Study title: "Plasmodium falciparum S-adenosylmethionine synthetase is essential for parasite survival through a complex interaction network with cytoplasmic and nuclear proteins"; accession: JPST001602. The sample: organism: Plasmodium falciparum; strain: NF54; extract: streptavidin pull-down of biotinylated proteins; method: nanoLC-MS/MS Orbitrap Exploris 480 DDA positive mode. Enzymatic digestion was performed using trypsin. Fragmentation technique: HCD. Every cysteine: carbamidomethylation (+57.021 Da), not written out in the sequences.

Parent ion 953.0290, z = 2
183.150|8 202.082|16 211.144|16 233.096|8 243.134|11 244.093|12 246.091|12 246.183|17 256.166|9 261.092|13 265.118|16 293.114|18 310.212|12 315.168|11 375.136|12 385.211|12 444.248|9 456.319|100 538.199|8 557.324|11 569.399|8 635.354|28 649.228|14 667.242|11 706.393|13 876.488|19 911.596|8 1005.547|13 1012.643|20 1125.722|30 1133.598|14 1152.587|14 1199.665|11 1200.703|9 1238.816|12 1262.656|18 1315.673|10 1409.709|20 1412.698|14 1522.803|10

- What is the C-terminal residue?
  K, lysine.

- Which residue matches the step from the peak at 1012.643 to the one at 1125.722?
  Gap 113.079: leucine or isoleucine (L/I), residue mass 113.084.

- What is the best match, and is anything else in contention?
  {"EYMNEIITTQLIPIVK": "99%"}

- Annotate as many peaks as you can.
    183.150 IP-CO internal
  211.144 IP internal
  243.134 EI internal
  244.093 NE internal
  246.091 MN internal
  246.183 y2
  265.118 a2
  293.114 b2
  310.212 PIV internal
  375.136 MNE internal
  444.248 ITTQ internal
  456.319 y4
  538.199 b4
  569.399 y5
  649.228 b5-H2O
  667.242 b5
  911.596 y8
  1012.643 y9
  1125.722 y10
  1238.816 y11